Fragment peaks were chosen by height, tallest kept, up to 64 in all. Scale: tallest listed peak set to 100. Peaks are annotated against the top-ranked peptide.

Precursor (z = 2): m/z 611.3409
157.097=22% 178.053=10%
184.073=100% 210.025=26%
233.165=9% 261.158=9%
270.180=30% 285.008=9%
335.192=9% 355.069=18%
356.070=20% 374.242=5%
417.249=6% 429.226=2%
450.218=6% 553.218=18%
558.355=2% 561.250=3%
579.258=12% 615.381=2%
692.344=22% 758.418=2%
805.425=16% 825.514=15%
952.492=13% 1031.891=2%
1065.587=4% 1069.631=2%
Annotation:
- y7, 952.492
- b1 +(carb)-L, 157.097
- b2 +L, 270.180
- b3 +F, 417.249
- b6 +MKE, 805.425
Possible identities: {"(carb)-LLFMKELER": "85%", "something unlisted": "15%"}
PTMs: carbamylation on the N-terminus; Monoisotopic mass: 1220.6587 Da; Mass error: +7.0 ppm; Share of listed intensity explained: 22%; Bonds covered: 4 of 8; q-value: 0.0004; Precursor neutral mass: 1220.667 Da

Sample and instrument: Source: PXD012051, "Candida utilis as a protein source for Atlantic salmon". The sample was obtained from Salmo salar. Recorded for this sample: material: blood plasma. Protease for the digest: trypsin. Spectrometer: Q Exactive.